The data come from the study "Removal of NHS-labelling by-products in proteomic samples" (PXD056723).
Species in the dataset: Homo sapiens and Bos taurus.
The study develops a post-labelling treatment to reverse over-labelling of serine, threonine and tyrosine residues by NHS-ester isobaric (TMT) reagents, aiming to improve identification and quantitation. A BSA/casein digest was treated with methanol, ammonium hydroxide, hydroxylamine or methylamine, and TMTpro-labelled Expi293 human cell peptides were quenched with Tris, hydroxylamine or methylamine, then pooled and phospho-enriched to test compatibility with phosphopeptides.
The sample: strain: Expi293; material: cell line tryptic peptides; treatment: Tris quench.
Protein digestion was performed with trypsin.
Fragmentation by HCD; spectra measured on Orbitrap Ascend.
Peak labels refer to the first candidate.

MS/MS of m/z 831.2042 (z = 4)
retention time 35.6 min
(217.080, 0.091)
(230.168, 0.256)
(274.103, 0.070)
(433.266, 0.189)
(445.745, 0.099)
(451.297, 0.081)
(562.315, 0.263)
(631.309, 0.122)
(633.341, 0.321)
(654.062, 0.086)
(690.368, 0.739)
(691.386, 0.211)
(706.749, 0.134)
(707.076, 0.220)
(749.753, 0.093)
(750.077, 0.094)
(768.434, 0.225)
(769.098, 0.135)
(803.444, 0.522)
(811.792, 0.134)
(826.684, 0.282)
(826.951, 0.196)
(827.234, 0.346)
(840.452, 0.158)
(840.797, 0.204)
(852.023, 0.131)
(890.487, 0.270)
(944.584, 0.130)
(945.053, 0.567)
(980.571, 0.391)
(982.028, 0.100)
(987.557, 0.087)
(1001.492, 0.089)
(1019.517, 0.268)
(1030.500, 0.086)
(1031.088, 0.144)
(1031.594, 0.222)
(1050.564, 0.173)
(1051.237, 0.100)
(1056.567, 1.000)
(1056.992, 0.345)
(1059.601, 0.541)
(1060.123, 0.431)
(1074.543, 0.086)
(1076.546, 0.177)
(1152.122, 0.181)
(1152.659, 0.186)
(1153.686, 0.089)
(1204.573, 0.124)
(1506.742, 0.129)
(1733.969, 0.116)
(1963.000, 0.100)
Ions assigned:
852.023,y6++
945.053,y8++
980.571,y9++
654.062,y9+++
1031.088,y10++
1059.601,y11++
706.749,y11+++
1152.122,y13++
768.434,y13+++
840.452,y15+++
433.266,b1
562.315,b2
633.341,b3
690.368,b4
803.444,b5
890.487,b6
1019.517,b7
1076.546,b8
826.951,parent-NH3++++
217.080,internal SE
274.103,internal SEG
691.386,internal EEK(tmtpro)
1031.594,y10++ 13C
Putative peptide: (tmtpro)-QEAGISEGQGTAGEEEEK(tmtpro)K(tmtpro)K(tmtpro)
Reliability: near certain, 99%
Theoretical neutral mass: 3320.8206 Da; Precursor mass error: -9.9 ppm; Explained intensity: 53%; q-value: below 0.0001; Neutral mass: 3320.788 Da; Stretches of unproven order: G13-E14, E15-K20